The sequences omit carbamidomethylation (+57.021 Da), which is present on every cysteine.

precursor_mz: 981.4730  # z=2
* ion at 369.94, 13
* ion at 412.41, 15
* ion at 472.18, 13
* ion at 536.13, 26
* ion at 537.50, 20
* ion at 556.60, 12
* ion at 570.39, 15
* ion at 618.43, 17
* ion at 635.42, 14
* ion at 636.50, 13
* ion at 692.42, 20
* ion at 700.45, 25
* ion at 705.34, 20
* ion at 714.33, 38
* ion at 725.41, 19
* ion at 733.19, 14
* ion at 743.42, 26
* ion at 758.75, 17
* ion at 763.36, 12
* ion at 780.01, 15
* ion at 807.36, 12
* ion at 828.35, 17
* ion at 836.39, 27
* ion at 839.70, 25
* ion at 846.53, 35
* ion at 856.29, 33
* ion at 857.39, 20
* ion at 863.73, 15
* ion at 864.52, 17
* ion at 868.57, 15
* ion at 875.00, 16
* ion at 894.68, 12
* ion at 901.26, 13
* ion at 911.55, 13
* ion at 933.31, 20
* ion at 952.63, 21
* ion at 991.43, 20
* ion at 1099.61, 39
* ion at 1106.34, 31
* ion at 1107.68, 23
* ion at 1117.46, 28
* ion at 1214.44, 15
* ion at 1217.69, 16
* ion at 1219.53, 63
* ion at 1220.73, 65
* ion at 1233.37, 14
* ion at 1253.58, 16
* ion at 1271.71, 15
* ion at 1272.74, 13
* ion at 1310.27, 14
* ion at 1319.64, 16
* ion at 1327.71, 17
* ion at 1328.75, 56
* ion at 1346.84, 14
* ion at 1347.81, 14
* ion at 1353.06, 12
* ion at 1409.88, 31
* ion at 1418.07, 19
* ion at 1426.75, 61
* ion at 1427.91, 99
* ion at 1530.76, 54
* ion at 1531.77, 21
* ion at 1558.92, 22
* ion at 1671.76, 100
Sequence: VSDVGN(+0.98)AVLDGADLVMLSGE - more likely than not, 75%
Observed mass: 1960.931 Da
Labelled peaks: 536.13 = y5; 635.42 = y6; 725.41 = b8-18; 743.42 = b8; 828.35 = a9; 856.29 = b9; 857.39 = b9 13C; 991.43 = y10; 1099.61 = b12; 1106.34 = y11; 1214.44 = b13; 1219.53 = y12; 1327.71 = b14; 1426.75 = b15

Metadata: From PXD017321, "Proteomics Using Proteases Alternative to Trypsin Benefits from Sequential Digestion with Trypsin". Sample origin: Schizosaccharomyces pombe OY26. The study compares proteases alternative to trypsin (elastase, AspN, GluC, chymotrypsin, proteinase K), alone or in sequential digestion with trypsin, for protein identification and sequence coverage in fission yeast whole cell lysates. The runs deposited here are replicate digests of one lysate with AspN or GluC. Sample conditions: strain: oy26; material: whole cell lysate; extract: in-gel digest with GluC. Cleaved with Glu-C. Which instrument and fragmentation? LTQ Orbitrap Elite and CID. Fragment m/z values are accurate only to about 0.5.